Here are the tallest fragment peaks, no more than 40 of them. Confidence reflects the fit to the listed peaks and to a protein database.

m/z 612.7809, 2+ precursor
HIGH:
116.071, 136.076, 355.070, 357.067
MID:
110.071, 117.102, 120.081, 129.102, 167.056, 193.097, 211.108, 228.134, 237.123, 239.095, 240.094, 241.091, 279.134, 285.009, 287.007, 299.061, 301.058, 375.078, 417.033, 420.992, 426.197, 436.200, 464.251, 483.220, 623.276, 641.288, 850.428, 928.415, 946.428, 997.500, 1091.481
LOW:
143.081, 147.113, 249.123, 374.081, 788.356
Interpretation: [-17.0265]-QEK[+114.0429]SAFTGYP
Confidence in the match: 99%
Chemical formula: C55H77N13O19 | Error: +1.1 ppm | Explained intensity: 46% | Bond coverage: 5 of 9 | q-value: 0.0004 | Species: Phaffia rhodozyma | Neutral mass: 1223.547 Da | Order taken from the database: Q1-K3, S4-A5, T7-G8
Annotated peaks: 116.071 y1, 120.081 immonium F, 136.076 immonium Y, 249.123 int FT, 279.134 y2, 436.200 b7-H2O++, 483.220 b3, 623.276 b5-H2O, 641.288 b5, 788.356 b6, 928.415 b8-H2O, 946.428 b8, 1091.481 b9-H2O

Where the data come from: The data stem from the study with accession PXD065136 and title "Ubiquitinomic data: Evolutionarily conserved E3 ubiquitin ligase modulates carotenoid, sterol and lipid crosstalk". Sample organism: Phaffia rhodozyma. Sample details: strain: CBS 6938; genotype: wild type; material: cells; time: 12 h culture; extract: K-ε-GG ubiquitin remnant peptide enrichment. The digesting enzyme was trypsin. Acquired on Q Exactive HF-X with HCD.